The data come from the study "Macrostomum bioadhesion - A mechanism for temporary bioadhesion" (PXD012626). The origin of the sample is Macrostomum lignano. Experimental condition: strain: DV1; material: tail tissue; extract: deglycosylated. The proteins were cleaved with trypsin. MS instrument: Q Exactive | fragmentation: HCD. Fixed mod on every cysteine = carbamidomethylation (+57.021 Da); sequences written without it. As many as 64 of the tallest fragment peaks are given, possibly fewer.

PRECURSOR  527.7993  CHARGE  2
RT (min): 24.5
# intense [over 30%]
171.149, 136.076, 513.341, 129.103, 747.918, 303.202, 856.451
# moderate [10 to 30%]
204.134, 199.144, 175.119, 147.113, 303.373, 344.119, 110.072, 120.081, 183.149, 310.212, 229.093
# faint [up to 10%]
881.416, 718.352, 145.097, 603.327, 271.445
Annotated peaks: 147.11 = y1, 204.13 = y2, 303.20 = y3, 513.34 = y5, 856.45 = y8, 199.14 = b2, 129.10 = y1-H2O, 171.15 = a2, 229.09 = int(NN), 310.21 = int(PIV), 344.12 = int(NND)
Possible peptides:
  VVNNDPIVGK (99%)
Formula: C46H79N13O15; Precursor error: +2.1 ppm; Explained intensity: 62%; Bond coverage: 5 of 9